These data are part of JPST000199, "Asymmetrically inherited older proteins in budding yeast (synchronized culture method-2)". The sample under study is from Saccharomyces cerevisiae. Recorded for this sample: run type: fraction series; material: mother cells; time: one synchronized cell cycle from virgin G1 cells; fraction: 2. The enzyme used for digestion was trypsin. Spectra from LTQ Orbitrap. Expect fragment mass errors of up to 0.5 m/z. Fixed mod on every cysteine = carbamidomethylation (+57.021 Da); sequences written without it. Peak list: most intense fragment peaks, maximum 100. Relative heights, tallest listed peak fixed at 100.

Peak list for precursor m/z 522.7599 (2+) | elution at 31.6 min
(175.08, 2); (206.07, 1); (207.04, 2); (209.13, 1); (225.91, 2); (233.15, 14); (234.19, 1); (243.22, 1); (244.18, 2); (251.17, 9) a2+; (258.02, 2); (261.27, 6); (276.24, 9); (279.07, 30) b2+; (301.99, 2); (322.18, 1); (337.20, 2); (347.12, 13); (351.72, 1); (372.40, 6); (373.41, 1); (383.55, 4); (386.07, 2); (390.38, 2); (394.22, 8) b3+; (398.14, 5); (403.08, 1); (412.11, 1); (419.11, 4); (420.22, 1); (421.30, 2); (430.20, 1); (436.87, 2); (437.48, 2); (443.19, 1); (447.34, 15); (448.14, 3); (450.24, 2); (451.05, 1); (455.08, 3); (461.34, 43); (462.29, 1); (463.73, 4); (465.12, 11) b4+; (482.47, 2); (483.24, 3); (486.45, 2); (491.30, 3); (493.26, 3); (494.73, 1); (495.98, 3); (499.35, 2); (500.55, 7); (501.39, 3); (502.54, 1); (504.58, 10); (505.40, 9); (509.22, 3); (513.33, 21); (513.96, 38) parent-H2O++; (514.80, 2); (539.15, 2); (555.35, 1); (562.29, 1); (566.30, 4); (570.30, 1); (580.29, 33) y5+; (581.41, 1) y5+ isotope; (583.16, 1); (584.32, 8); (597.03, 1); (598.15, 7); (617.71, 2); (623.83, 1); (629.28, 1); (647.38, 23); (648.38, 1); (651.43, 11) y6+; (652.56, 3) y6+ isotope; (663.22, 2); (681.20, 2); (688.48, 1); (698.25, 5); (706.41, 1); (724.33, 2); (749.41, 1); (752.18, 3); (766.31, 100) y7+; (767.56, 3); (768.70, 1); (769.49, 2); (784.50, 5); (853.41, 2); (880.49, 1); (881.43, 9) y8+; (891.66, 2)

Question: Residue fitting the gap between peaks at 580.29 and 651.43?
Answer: Difference 71.14, in line with alanine (A) (residue mass 71.04).

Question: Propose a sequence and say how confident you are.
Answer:
1. YDDALNATR(+6) (confidence 95%)

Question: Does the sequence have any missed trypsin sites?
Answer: Zero missed sites.

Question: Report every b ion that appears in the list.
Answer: b2, b3 and b4.